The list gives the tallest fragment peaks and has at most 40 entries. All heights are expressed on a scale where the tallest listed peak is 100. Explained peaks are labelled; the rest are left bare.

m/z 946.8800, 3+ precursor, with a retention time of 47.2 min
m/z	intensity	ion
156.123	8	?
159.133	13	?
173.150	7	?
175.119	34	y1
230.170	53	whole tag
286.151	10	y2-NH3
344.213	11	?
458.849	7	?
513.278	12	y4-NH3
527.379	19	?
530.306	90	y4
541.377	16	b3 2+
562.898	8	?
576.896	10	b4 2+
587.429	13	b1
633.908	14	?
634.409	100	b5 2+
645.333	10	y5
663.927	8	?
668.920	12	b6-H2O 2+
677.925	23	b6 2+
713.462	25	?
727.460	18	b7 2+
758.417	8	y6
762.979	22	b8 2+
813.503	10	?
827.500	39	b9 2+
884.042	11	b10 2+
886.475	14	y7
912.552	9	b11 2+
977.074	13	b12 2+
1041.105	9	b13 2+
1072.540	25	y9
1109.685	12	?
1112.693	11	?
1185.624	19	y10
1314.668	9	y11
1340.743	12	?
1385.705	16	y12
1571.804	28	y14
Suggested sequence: [TMT6plex]-K[TMT6plex]K[TMT6plex]HADSVAELGEQIDNLQR
Confidence in the match: 99%
Close rivals: none
Modified residues: a TMT 6/10/11-plex tag on the N-terminus, a TMT 6/10/11-plex tag on K1 and a TMT 6/10/11-plex tag on K2 | Formula: C114[13C]12H211N32[15N]3O38 | Precursor error: +7.5 ppm | Share of listed intensity explained: 79% | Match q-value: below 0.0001 | Order not shown by the fragments: K2-H3, N16-Q18

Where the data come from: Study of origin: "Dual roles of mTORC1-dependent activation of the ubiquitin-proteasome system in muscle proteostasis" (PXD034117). Species: Mus musculus. Conditions of this sample: material: skeletal muscle. Enzyme used for proteolysis: trypsin. Mass spectrometer: Q Exactive HF.